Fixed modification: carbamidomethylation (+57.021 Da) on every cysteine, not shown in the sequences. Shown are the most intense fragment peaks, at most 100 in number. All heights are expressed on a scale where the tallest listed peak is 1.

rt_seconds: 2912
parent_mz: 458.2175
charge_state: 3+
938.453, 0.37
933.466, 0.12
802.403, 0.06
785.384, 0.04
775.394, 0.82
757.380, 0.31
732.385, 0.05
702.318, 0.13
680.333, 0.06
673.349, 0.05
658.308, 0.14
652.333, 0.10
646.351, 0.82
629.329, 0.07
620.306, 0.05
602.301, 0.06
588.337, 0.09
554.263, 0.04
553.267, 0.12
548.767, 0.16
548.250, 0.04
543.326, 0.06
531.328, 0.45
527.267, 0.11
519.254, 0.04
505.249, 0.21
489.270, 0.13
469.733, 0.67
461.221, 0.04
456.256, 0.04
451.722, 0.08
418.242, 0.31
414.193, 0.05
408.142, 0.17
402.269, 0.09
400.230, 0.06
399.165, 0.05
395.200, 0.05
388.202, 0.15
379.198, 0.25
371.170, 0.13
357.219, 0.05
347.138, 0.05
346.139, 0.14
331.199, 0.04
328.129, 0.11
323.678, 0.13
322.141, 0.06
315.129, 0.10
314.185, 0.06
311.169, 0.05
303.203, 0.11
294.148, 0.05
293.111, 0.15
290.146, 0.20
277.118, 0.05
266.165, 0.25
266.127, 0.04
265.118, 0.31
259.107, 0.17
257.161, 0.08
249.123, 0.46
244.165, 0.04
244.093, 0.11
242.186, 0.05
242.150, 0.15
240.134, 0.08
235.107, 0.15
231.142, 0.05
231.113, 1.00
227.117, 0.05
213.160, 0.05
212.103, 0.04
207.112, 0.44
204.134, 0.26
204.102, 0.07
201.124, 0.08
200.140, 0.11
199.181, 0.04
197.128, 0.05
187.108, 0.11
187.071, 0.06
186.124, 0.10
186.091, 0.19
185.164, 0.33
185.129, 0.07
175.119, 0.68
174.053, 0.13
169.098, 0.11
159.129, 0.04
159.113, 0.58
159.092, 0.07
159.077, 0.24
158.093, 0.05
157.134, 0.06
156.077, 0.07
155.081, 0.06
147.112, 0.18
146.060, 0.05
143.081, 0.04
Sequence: EFSAYEDLKDR (confidence 99%)
Modifications: none
Calculated monoisotopic mass: 1371.6307 Da
Mass error: +0.0 ppm
Matched intensity: 55%
Backbone bonds with an ion: 9 of 10
Source protein: Glucans biosynthesis protein G (mdoG, Q1LG62)
Location: 332-342
Fragment assignments: 158.093 is y1-NH3, 159.077 is int SA, 175.119 is y1, 207.112 is int FS-CO, 235.107 is int FS, 242.186 is int LK, 249.123 is a2, 257.161 is y4-H2O^2, 259.107 is b2-H2O, 265.118 is int YE-CO, 266.165 is y4^2, 277.118 is b2, 290.146 is y2, 293.111 is int YE, 322.141 is int SAY, 323.678 is y5^2, 346.139 is b3-H2O, 379.198 is y6-H2O^2, 388.202 is y6^2, 400.230 is y3-H2O, 408.142 is int YED, 418.242 is y3, 461.221 is y7-NH3^2, 469.733 is y7^2, 505.249 is y8^2, 531.328 is y4, 548.767 is y9^2, 629.329 is y5-NH3, 646.351 is y5, 757.380 is y6-H2O, 775.394 is y6, 938.453 is y7

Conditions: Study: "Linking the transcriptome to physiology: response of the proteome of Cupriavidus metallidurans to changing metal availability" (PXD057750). Sample species: Cupriavidus metallidurans CH34. Conditions of this sample: medium: Tris-buffered mineral salt medium with sodium gluconate. The protein sample was treated with trypsin for digestion. Setup: Orbitrap Exploris 480, HCD.